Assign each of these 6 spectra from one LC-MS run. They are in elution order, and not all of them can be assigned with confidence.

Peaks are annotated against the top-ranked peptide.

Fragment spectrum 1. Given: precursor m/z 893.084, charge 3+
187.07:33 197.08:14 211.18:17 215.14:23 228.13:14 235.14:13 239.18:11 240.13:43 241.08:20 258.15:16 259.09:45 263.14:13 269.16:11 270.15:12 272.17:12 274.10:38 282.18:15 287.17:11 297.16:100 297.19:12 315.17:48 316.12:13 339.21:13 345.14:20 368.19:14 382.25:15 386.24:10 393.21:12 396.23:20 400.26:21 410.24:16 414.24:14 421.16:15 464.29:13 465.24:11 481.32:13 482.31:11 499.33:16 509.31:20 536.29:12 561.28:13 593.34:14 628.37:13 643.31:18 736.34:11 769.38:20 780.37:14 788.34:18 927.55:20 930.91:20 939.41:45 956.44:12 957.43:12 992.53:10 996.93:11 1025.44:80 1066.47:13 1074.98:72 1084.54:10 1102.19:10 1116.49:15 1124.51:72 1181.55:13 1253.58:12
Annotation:
  272.17 y2 +PR
  561.28 y5 +AMS
  769.38 y7 +HA
  643.31 y12++
  736.34 y14++ +GE
  939.41 y17++ +ENY
  996.93 y18++ +D
  1025.44 y19++ +G
  1074.98 y20++ +V
  1124.51 y21++ +V
  228.13 b3 +GIG
  315.17 b4 +S
  930.91 y17-NH3++
  297.16 b4-H2O
  410.24 b5-H2O
  509.31 b6-H2O
  287.17 a4
  187.07 internal GE
  240.13 internal IGS-H2O
  258.15 internal IGS
  274.10 internal EGS
Suggested sequence: GIGSIVVGDENYGEGSSREHAAMSPR as its M+2 isotope
Est. probability: 0.90
Measured neutral mass: 2676.230 Da (M+2 peak)

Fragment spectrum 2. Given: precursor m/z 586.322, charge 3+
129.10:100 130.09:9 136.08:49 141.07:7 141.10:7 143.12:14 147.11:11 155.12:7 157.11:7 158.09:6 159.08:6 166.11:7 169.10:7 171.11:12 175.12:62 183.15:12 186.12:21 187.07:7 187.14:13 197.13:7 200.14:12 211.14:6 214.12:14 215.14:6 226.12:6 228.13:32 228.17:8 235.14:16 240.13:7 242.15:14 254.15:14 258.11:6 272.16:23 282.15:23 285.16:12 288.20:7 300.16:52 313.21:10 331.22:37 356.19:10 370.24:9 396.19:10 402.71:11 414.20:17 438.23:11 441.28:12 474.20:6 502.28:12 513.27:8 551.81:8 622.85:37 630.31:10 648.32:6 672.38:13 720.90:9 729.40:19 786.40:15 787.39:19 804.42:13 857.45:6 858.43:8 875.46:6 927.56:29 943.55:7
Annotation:
  175.12 y1 +R
  331.22 y2 +R
  166.11 y2++
  804.42 y7
  402.71 y7++
  875.46 y8 +A
  438.23 y8++
  502.28 y9++ +K
  551.81 y10++ +V
  622.85 y12++ +AA
  672.38 y13++ +V
  729.40 y14++ +N
  187.07 b2 +(+27.99)-GT
  300.16 b3 +L
  414.20 b4 +N
  513.27 b5 +V
  157.11 y1-H2O
  158.09 y1-NH3
  313.21 y2-H2O
  786.40 y7-H2O
  787.39 y7-NH3
  858.43 y8-NH3
  720.90 y14-NH3++
  282.15 b3-H2O
  396.19 b4-H2O
  159.08 a2
  272.16 a3
  141.10 internal AP-CO
  143.12 internal VA-CO
  169.10 internal AP
  171.11 internal VA
  186.12 internal NV-CO
  187.14 internal TL-CO
  197.13 internal TL-H2O
  200.14 internal KA
  214.12 internal NV
  215.14 internal TL
  226.12 internal APG
  228.13 internal LN
  228.17 internal VK
  242.15 internal VAA
  285.16 internal NVA
  356.19 internal NVAA
  370.24 internal AAVK
  474.20 internal PGFGD
Suggested sequence: (+27.99)-GTLNVAAVKAPGFGDRR
Est. probability: 0.85
Also possible: something unlisted (confidence 0.15)
Measured neutral mass: 1755.944 Da

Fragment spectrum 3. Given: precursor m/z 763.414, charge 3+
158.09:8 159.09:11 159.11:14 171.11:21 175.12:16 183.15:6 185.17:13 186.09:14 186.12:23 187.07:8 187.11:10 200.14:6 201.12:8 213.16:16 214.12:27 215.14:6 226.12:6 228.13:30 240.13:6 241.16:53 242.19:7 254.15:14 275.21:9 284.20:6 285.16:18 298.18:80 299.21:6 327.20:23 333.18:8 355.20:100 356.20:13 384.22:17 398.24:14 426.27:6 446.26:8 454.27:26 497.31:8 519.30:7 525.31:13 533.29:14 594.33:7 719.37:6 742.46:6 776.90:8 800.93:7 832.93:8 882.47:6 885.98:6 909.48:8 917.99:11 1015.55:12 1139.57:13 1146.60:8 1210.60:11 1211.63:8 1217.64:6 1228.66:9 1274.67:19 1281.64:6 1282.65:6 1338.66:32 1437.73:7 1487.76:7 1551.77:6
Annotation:
  275.21 y2 +KK
  909.48 y7
  1139.57 y9 +TE
  1210.60 y10 +A
  1281.64 y11 +A
  1338.66 y12 +G
  1437.73 y13 +V
  719.37 y13++
  1551.77 y14 +N
  832.93 y15++ +I
  882.47 y16++ +V
  917.99 y17++ +A
  241.16 b2 +(+27.99)-IV
  298.18 b3 +G
  355.20 b4 +G
  454.27 b5 +V
  525.31 b6 +A
  1146.60 y10-CH4SO
  1217.64 y11-CH4SO
  1274.67 y12-CH4SO
  800.93 y15-CH4SO++
  885.98 y17-CH4SO++
  213.16 a2
  327.20 a4
  426.27 a5
  497.31 a6
  171.11 internal VA
  186.12 internal NV-CO
  200.14 internal IN-CO
  214.12 internal NV
  228.13 internal IN
  284.20 internal AVI
  285.16 internal GGVA
  384.22 internal INVG
  398.24 internal AVIN
Suggested sequence: (+27.99)-IVGGVAVINVGAATETEM(+15.99)KEKK
Est. probability: 0.90
Measured neutral mass: 2287.220 Da

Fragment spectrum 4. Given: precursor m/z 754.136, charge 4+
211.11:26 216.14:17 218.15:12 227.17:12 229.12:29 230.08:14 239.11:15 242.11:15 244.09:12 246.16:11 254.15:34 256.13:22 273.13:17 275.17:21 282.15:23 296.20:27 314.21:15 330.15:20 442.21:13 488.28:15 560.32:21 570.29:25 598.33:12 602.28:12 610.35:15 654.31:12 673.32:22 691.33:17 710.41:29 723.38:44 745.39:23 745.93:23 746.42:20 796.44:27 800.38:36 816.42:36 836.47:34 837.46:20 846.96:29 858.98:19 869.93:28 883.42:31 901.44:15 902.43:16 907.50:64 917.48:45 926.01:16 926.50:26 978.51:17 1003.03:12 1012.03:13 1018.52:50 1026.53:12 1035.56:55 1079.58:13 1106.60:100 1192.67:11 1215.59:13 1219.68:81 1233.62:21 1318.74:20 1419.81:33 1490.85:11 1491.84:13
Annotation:
  218.15 y2 +AK
  275.17 y3 +G
  560.32 y5 +RE
  723.38 y6 +Y
  836.47 y7 +I
  907.50 y8 +A
  1035.56 y9 +Q
  1106.60 y10 +A
  1219.68 y11 +L
  610.35 y11++
  1318.74 y12 +V
  1419.81 y13 +T
  710.41 y13++
  1490.85 y14 +A
  745.93 y14++
  796.44 y15++ +T
  846.96 y16++ +T
  926.01 y18++ +GT
  1012.03 y20++ +GD
  229.12 b2 +EV
  1018.52 y9-NH3
  917.48 y18-NH3++
  1003.03 y20-H2O++
  211.11 b2-H2O
  282.15 b3-H2O
  598.33 b6-H2O
  800.38 b8-H2O
  901.44 b9-H2O
  216.14 internal SK
  230.08 internal GDG
  244.09 internal AGD
  296.20 internal TVL-H2O
  314.21 internal TVL
  926.50 y18++ 13C
  1491.84 y14 13C
Suggested sequence: EVASKTSDTAGDGTTTATVLAQAIYREGAK as its M+1 isotope
Est. probability: 0.99
Measured neutral mass: 3012.515 Da (M+1 peak)

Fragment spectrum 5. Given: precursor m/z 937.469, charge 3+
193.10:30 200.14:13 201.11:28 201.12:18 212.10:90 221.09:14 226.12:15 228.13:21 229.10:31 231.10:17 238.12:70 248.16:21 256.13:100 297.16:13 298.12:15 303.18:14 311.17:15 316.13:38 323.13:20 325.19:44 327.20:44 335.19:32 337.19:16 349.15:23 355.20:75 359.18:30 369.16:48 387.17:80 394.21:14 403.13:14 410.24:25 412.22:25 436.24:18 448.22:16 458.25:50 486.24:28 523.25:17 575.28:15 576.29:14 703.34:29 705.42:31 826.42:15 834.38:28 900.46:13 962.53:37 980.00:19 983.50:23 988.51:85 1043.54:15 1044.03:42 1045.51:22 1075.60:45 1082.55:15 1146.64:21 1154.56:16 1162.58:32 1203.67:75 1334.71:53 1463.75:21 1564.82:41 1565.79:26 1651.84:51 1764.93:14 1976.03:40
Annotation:
  248.16 y2 +TK
  335.19 y3 +S
  436.24 y4 +T
  705.42 y6 +RI
  962.53 y8 +QE
  1075.60 y9 +L
  1146.64 y10 +A
  1203.67 y11 +G
  1334.71 y12 +M
  1463.75 y13 +E
  1564.82 y14 +T
  1651.84 y15 +S
  826.42 y15++
  1764.93 y16 +L
  1976.03 y18 +PN
  988.51 y18++
  1162.58 y21++ +GYQ
  229.10 b2 +MP
  316.13 b3 +S
  387.17 b4 +A
  486.24 b5 +V
  834.38 b8 +GYQ
  980.00 y18-NH3++
  1043.54 y19-H2O++
  1044.03 y19-NH3++
  298.12 b3-H2O
  369.16 b4-H2O
  201.11 a2
  359.18 a4
  458.25 a5
  193.10 internal GY-CO
  200.14 internal NL-CO
  201.12 internal LS
  212.10 internal PN
  221.09 internal GY
  226.12 internal QP
  228.13 internal NL
  231.10 internal TE
  238.12 internal PSA-H2O
  256.13 internal PSA
  325.19 internal PNL
  349.15 internal GYQ
  355.20 internal PSAV
  412.22 internal PNLS
  448.22 internal VGYQ
  575.28 internal PSAVGY
Suggested sequence: MPSAVGYQPNLSTEMGALQERITSTK as its M+1 isotope
Est. probability: 0.99
Measured neutral mass: 2809.385 Da (M+1 peak)

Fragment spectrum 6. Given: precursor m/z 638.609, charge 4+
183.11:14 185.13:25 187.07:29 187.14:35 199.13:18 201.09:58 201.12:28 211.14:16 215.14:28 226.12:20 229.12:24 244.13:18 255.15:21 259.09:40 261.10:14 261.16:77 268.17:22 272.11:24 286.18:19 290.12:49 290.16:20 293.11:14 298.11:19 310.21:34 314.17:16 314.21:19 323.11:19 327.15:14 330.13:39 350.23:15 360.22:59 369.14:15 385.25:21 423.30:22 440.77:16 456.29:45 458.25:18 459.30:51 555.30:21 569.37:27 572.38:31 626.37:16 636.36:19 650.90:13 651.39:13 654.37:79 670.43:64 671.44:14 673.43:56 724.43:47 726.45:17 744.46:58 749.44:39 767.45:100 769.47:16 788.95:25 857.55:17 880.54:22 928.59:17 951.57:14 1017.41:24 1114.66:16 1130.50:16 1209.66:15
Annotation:
  261.16 y2 +NK
  360.22 y3 +V
  459.30 y4 +V
  572.38 y5 +L
  673.43 y6 +T
  744.46 y7 +A
  857.55 y8 +L
  928.59 y9 +A
  1114.66 y11 +GE
  555.30 b5
  654.37 b6 +V
  767.45 b7 +I
  880.54 b8 +I
  440.77 b8++
  951.57 b9 +A
  1209.66 b11 +EE
  244.13 y2-NH3
  726.45 y7-H2O
  327.15 b3-H2O
  636.36 b6-H2O
  749.44 b7-H2O
  626.37 a6
  185.13 internal IA
  187.07 internal EG
  187.14 internal TL-CO
  201.09 internal AE
  201.12 internal EV-CO
  211.14 internal PL
  215.14 internal TL
  229.12 internal EV
  259.09 internal EE
  268.17 internal LAT-H2O
  286.18 internal LAT
  310.21 internal PLV
  314.17 internal IAE
  314.21 internal TLV
  330.13 internal AEE
  423.30 internal PLVI
Suggested sequence: (+27.99)-MGKPLVIIAEEVEGEALATLVVNK
Est. probability: 0.70
Also possible: MGK(+27.99)PLVIIAEEVEGEALATLVVNK (confidence 0.10); something unlisted (confidence 0.20)
The site of the modification is ambiguous.
Measured neutral mass: 2550.407 Da

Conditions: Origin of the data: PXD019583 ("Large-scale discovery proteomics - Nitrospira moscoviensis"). The sample derives from Nitrospira moscoviensis. Sample details: strain: M-1; genome: NZ_CP011801.1; material: cells; medium: NOB mineral salts medium with nitrite; setting: membrane bioreactor, steady state; extract: membrane protein fraction (DDM solubilised). Proteins were cut into peptides with trypsin. Mass spectrometer: Q Exactive.